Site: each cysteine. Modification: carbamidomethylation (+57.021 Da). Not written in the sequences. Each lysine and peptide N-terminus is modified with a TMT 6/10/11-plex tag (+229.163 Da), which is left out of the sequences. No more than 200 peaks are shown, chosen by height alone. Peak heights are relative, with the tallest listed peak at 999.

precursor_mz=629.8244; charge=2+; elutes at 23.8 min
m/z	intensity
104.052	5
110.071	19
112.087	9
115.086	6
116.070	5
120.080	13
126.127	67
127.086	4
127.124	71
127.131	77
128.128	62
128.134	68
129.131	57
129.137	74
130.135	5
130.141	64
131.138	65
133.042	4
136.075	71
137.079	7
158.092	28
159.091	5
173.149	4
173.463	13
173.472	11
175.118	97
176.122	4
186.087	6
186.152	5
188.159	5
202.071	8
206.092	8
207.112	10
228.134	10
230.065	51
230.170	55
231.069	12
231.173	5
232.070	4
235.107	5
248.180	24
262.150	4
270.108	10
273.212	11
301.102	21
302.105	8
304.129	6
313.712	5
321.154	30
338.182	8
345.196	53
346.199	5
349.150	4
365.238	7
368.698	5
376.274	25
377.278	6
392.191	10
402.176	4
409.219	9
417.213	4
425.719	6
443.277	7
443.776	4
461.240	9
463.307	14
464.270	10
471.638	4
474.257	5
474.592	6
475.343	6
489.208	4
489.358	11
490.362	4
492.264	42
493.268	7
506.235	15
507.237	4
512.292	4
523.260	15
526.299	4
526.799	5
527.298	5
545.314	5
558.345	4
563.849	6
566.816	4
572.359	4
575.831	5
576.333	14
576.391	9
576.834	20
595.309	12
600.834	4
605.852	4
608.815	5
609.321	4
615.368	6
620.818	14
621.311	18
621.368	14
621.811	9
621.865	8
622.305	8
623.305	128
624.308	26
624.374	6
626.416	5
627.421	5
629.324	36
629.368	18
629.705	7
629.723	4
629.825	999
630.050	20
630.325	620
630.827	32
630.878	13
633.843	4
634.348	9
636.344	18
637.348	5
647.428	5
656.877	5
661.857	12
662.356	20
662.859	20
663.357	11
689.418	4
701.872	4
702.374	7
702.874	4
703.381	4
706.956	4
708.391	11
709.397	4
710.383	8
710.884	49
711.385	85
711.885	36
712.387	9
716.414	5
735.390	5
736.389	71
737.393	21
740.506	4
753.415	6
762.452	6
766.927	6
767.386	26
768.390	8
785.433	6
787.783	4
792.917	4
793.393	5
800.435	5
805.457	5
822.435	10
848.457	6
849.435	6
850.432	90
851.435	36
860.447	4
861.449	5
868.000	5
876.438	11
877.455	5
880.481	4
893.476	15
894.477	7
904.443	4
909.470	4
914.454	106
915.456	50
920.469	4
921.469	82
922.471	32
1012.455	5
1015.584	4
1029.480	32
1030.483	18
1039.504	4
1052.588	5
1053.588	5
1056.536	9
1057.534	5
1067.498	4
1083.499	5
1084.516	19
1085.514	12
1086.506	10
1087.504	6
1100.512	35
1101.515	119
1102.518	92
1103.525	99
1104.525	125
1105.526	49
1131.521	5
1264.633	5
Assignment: DFMINAYR
Posterior probability: 0.99
Chemical formula: C54[13C]4H88N13[15N]O15S
Theoretical neutral mass: 1257.6379 Da
Explained intensity: 68%
Bond coverage: 7 of 7
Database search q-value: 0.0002
Peak assignments:
imm M	104.052
imm R-NH3	112.087
imm F	120.080
tag reporter	126.127
tag reporter	127.124
tag reporter	127.131
tag reporter	128.128
tag reporter	128.134
tag reporter	129.131
tag reporter	129.137
tag reporter	130.135
tag reporter	130.141
tag reporter	131.138
imm Y	136.075
imm Y isotope	137.079
y1-NH3	158.092
y1	175.118
y1 isotope	176.122
int(NA)	186.087
int(AY-CO)	207.112
int(IN)	228.134
tag ion	230.170
tag ion isotope	231.173
int(AY)	235.107
y2-NH3	321.154
y2	338.182
b1	345.196
b1 isotope	346.199
int(NAY)	349.150
y3-NH3	392.191
y3	409.219
a2	464.270
b2-H2O	474.257
b2	492.264
b2 isotope	493.268
y4-NH3	506.235
y4-NH3 isotope	507.237
y4	523.260
a3	595.309
precursor-H2O^2	620.818
precursor-NH3^2	621.311
precursor-NH3^2 isotope	621.811
b3	623.305
b3 isotope	624.308
precursor^2	629.825
precursor^2 isotope	630.325
precursor^2 2nd isotope	630.827
y5	636.344
y5 isotope	637.348
a4	708.391
a4 isotope	709.397
b4	736.389
b4 isotope	737.393
y6	767.386
y6 isotope	768.390
a5	822.435
b5	850.432
b5 isotope	851.435
a6	893.476
a6 isotope	894.477
b6-NH3	904.443
y7	914.454
y7 isotope	915.456
b6	921.469
b6 isotope	922.471
b7-NH3	1067.498

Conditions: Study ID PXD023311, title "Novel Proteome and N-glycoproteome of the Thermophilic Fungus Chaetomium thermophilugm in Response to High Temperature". The sample was prepared from Thermochaetoides thermophila. Experimental condition: strain: CGMCC 3.17990; material: mycelium; medium: CCM medium; time: 3 days growth; temperature: 30, 50 and 55 °C mixed in one TMT set; fraction: 14. Peptides were produced with trypsin as the protease. Acquisition: HCD on Q Exactive Plus.